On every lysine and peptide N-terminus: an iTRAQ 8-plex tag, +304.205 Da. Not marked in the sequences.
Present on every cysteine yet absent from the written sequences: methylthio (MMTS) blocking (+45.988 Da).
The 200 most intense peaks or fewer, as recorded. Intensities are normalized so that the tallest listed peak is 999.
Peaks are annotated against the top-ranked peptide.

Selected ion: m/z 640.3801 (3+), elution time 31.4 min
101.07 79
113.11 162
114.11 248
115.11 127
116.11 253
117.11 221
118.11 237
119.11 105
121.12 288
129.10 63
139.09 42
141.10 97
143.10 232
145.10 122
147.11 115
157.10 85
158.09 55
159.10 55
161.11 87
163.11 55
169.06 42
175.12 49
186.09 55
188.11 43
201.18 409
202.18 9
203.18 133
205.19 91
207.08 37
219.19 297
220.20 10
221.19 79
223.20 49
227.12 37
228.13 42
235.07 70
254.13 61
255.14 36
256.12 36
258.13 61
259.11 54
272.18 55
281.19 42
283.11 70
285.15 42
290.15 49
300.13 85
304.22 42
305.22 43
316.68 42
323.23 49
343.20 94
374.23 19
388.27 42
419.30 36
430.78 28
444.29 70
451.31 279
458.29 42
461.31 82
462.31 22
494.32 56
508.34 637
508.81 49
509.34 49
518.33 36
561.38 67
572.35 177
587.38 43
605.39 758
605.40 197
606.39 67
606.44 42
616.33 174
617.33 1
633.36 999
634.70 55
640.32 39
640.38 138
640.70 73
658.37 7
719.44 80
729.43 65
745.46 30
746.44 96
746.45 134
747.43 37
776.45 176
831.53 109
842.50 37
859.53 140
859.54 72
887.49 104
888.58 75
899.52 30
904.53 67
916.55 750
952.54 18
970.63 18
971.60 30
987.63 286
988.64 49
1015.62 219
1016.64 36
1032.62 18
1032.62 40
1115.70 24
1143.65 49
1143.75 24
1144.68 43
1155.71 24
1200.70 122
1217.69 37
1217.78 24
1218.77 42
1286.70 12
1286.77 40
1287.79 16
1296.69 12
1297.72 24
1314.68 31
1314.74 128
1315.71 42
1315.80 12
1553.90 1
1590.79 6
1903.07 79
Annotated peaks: y1 at 451.31; y2 at 508.34; y3 at 605.39; y4 at 719.44; y5 at 776.45; y6 at 904.53; y10 at 1286.77; b1 at 461.31; b2 at 518.33; b3 at 633.36; b4 at 746.44; b5 at 859.53; b6 at 916.55; b7 at 1015.62; b8++ at 572.35; b9 at 1200.70; b10 at 1314.74; y3-H2O at 587.38; y6-NH3 at 887.49; b3-NH3 at 616.33; b4-NH3 at 729.43; b5-NH3 at 842.50; b6-NH3 at 899.52; b10-NH3 at 1297.72; a5 at 831.53; a7 at 987.63; precursor-NH3+++ at 634.70; precursor+++ at 640.38; int. GV at 157.10; int. VQ at 228.13; int. GVQ at 285.15; int. QGN at 300.13; imm(Q) at 101.07; reporter ion at 113.11; reporter ion at 114.11; reporter ion at 115.11; reporter ion at 116.11; reporter ion at 117.11; reporter ion at 118.11; reporter ion at 119.11; reporter ion at 121.12; b1 iso1 at 462.31; y2 iso1 at 509.34; b3-NH3 iso1 at 617.33; a7 iso1 at 988.64
Possible peptides:
1. RGDIIGVQGNPGK	near certain, 99%
Modifications: only the fixed ones
Chemical formula: C69[13C]14H143N25[15N]2O24
Mass error: -1.3 ppm
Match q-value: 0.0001

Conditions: This sample is of Homo sapiens origin. Experimental condition: strain: Calu-3; material: cells. Cleaved with trypsin. MS used: TripleTOF 5600.